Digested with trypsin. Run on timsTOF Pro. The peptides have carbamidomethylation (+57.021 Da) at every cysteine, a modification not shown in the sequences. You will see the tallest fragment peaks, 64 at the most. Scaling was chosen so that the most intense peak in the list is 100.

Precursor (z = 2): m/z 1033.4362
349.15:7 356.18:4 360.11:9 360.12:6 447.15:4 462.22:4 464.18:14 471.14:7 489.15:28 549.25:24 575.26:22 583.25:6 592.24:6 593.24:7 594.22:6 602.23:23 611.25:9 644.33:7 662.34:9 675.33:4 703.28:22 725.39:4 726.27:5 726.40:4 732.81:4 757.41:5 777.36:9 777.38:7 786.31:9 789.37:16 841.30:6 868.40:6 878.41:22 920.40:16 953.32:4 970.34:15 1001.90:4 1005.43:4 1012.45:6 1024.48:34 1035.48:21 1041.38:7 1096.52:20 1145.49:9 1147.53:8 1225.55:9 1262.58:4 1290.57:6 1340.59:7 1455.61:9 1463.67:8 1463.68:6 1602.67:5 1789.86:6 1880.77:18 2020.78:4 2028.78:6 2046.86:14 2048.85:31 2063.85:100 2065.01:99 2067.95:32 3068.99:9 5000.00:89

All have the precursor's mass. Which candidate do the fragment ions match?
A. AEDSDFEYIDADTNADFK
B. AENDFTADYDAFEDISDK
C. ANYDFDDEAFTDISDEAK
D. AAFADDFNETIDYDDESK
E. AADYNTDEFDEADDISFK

The answer is ANYDFDDEAFTDISDEAK, option C.

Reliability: 99%
Interpreted peaks:
ion	m/z
y4	462.22
y5	549.25
y6	662.34
y7	777.36
y8	878.41
y10	1096.52
y11	1225.55
y12	1340.59
y13	1455.61
y14	1602.67
y16	1880.77
b3	349.15
b4	464.18
b5	611.25
b6	726.27
b7	841.30
b8	970.34
b9	1041.38
y6-H2O	644.33
b4-NH3	447.15
b5-H2O	593.24
b5-NH3	594.22
b8-NH3	953.32
a5	583.25
int DDE	360.11